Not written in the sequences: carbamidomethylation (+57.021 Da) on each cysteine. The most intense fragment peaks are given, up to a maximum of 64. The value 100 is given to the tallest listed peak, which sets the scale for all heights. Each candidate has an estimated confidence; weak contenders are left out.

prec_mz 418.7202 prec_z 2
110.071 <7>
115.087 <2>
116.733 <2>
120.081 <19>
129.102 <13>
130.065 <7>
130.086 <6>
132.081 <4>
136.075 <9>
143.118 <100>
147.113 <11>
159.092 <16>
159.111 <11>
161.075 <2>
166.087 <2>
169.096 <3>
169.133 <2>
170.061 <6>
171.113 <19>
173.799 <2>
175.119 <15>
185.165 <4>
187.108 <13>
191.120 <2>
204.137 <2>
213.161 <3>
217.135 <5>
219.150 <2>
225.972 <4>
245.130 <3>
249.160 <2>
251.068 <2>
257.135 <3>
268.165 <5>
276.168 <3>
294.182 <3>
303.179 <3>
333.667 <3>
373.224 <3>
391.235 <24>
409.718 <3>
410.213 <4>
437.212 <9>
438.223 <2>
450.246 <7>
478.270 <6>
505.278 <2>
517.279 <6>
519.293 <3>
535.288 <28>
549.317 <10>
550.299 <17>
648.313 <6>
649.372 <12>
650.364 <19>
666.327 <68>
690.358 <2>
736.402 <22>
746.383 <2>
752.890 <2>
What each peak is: 147.113: y1 +K, 294.182: y2 +F, 391.235: y3 +P, 478.270: y4 +S, 535.288: y5 +G, 666.327: y6 +M, 333.667: y6^2, 171.113: b2 +GI, 129.102: y1-H2O, 130.086: y1-NH3, 373.224: y3-H2O, 517.279: y5-H2O, 648.313: y6-H2O, 143.118: a2, 409.718: precursor-H2O^2, 217.135: internal PF-CO, 245.130: internal PF, 120.081: imm F
Likeliest peptide: GIMGSPFK 99%
Modifications: none
Formula: C38H61N9O10S
Precursor error: -0.4 ppm
Share of listed intensity explained: 57%
Bonds covered: 6 of 7
Measured neutral mass: 835.426 Da
Residues the ladder does not order: G1-I2

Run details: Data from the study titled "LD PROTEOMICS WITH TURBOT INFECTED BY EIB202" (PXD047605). Taxonomy: Scophthalmus maximus. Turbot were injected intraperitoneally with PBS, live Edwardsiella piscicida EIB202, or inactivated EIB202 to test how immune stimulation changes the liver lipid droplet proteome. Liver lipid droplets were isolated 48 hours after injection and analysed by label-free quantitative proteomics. Recorded for this sample: material: liver lipid droplets; time: 48 hours post-injection; treatment: PBS injection (control). The digesting enzyme was trypsin. The peptide ions were fragmented by HCD; the mass spectrometer was Q Exactive HF.